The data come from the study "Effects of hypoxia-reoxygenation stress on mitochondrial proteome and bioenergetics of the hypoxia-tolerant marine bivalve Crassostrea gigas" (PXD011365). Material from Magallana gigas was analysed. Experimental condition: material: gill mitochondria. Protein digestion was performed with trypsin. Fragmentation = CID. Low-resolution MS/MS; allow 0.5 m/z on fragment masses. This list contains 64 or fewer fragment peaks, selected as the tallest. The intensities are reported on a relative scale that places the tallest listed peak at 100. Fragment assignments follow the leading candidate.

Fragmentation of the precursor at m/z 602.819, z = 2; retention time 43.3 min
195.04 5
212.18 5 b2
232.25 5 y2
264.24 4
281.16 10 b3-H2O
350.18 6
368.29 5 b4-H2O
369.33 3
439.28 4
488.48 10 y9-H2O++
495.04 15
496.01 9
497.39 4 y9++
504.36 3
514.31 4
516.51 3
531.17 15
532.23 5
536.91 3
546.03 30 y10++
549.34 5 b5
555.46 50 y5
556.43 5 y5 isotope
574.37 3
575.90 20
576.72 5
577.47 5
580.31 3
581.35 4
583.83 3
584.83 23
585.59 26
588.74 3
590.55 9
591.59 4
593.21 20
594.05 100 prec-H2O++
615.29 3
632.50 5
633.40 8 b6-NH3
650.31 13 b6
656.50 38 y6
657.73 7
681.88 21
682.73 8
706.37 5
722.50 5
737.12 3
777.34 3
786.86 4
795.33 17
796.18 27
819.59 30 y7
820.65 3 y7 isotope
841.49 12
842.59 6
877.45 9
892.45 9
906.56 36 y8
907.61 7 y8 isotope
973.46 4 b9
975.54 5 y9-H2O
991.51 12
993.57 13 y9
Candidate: NPSSYTPLLGR
Confidence: high
Modified residues: none
Chemical formula: C53H85N15O17
Calculated mass: 1203.6248 Da
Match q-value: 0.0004